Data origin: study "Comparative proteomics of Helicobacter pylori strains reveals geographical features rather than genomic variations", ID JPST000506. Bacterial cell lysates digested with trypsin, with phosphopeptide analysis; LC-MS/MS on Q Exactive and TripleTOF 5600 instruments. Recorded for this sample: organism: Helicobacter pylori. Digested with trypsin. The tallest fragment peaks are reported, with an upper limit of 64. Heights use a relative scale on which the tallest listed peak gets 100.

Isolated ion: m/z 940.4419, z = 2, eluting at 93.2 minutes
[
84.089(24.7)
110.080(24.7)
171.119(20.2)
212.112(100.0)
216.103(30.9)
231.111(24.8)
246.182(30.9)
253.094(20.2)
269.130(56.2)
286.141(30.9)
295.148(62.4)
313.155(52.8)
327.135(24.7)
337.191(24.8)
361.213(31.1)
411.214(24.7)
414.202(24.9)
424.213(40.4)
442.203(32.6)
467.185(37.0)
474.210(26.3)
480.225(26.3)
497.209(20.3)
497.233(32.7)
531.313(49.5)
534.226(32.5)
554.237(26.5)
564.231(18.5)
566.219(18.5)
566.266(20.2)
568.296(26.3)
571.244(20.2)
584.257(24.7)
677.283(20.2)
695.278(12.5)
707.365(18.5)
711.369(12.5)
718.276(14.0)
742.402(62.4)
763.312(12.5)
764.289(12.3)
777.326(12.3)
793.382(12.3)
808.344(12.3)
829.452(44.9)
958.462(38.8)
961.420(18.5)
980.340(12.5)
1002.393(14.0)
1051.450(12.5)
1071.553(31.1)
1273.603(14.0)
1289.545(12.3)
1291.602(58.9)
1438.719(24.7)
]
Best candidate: PNTEFGYIESPNGLDVK
Estimated confidence: 0.99
PTMs: none
Elemental formula: C84H126N20O29
Calculated mass: 1878.9000 Da
Precursor error: -16.3 ppm
Matched intensity: 45%
Bonds covered: 10 of 16
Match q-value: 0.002
Residues the ladder does not order: P1-T3, G6-Y7, P11-N12, G13-L14, V16-K17
Matched peaks: 295.148 = b3-H2O, 742.402 = y7, 1291.602 = y12, 313.155 = b3, 531.313 = y5, 829.452 = y8, 958.462 = y9, 497.233 = internal-PNGLD, 442.203 = b4, 361.213 = y3, 1071.553 = y10, 246.182 = y2, 286.141 = internal-GLD, 414.202 = a4, 1438.719 = y13, 497.209 = internal-EFGY, 571.244 = b5-H2O, 1273.603 = y12-H2O, 711.369 = y13-NH3++, 1051.450 = b9